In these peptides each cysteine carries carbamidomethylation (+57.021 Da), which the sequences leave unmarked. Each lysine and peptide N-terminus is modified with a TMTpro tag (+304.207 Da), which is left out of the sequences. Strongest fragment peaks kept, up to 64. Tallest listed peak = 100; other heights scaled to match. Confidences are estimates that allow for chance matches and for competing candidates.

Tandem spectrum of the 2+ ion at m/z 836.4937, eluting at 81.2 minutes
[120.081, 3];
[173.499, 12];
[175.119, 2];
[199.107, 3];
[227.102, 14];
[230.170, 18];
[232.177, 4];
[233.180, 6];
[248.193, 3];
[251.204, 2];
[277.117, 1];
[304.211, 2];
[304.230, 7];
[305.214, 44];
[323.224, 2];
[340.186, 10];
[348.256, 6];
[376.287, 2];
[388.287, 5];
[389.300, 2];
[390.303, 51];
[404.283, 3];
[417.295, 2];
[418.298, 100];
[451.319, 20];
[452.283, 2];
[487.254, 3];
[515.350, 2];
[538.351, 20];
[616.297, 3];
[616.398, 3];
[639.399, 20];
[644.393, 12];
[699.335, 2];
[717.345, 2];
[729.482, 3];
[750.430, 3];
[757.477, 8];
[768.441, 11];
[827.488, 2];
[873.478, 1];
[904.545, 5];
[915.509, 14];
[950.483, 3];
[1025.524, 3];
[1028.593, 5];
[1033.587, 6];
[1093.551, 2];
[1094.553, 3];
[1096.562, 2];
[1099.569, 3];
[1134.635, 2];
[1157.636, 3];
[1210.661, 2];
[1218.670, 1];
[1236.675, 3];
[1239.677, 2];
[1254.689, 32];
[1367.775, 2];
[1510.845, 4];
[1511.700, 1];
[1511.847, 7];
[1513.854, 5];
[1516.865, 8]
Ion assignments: 451.319 is y1, 538.351 is y2, 639.399 is y3, 768.441 is y4, 915.509 is y5, 1028.593 is y6, 1157.636 is y7, 1254.689 is y8, 418.298 is b1, 515.350 is b2, 644.393 is b3, 757.477 is b4, 904.545 is b5, 1033.587 is b6, 1134.635 is b7, 750.430 is y4-H2O, 1236.675 is y8-H2O, 390.303 is a1, 616.398 is a3, 729.482 is a4, 827.488 is precursor-H2O 2+, 199.107 is internal PE-CO, 227.102 is internal PE, 277.117 is internal FE, 340.186 is internal PEL, 487.254 is internal PELF, 616.297 is internal PELFE, 717.345 is internal PELFET, 120.081 is imm F, 305.214 is intact tag
Possible sequences:
- LPELFETSK - 99%
Modified residues: only the fixed ones
Formula: C65[13C]14H128N12[15N]4O22
Calculated mass: 1670.9740 Da
Precursor mass error: -0.7 ppm
Cleavages seen: 8 of 8
Organism: Rattus norvegicus

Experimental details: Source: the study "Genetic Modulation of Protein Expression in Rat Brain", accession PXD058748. Species: Rattus norvegicus. Sample details: material: whole brain. Proteolytic enzyme: trypsin. The instrument was Orbitrap Fusion, and the fragmentation method was HCD.